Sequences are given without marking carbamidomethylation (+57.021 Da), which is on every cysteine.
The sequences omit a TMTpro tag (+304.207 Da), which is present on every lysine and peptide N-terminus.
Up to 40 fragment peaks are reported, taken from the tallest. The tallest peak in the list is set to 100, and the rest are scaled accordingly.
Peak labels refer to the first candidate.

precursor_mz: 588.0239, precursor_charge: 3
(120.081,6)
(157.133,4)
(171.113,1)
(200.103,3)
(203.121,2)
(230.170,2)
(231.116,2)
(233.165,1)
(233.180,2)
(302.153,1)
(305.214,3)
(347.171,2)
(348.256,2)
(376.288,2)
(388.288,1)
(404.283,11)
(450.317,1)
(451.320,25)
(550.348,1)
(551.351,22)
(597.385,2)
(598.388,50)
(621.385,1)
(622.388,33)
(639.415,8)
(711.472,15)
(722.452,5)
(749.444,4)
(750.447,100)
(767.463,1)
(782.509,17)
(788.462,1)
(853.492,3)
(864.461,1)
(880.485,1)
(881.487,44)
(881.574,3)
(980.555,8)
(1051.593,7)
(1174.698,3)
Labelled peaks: 451.32 [y1 +K] | 598.39 [y2 +F] | 711.47 [y3 +I] | 782.51 [y4 +A] | 881.57 [y5 +V] | 404.28 [b1 +V] | 551.35 [b2 +F] | 622.39 [b3 +A] | 750.45 [b4 +Q] | 881.49 [b5 +M] | 980.56 [b6 +V] | 1051.59 [b7 +A] | 864.46 [b5-NH3] | 376.29 [a1] | 722.45 [a4] | 853.49 [a5] | 171.11 [VA internal] | 200.10 [AQ internal] | 203.12 [MV-CO internal] | 231.12 [MV internal] | 302.15 [MVA internal] | 347.17 [FAQ internal] | 120.08 [immonium F] | 305.21 [cleaved tag]
Match: VFAQMVAIFK
Conf.: 99%
Modified residues: only the fixed ones | Calculated monoisotopic mass: 1761.0508 Da | Precursor error: -0.5 ppm | Bonds covered: 9 of 9 | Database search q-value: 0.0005 | Taxon: Rattus norvegicus | Precursor neutral mass: 1761.050 Da | Termini: one end was not made by the enzyme | Residues the ladder does not order: none

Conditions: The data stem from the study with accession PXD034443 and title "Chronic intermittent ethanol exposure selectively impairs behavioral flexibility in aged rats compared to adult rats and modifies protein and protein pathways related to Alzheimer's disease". This one is from Rattus norvegicus. Sample conditions: material: hippocampus; time: aged (70 weeks old at start); tmt mix: ethanol gavage and water gavage rats; fraction: 10. Digest: trypsin. Mass spectrometer: Q Exactive HF.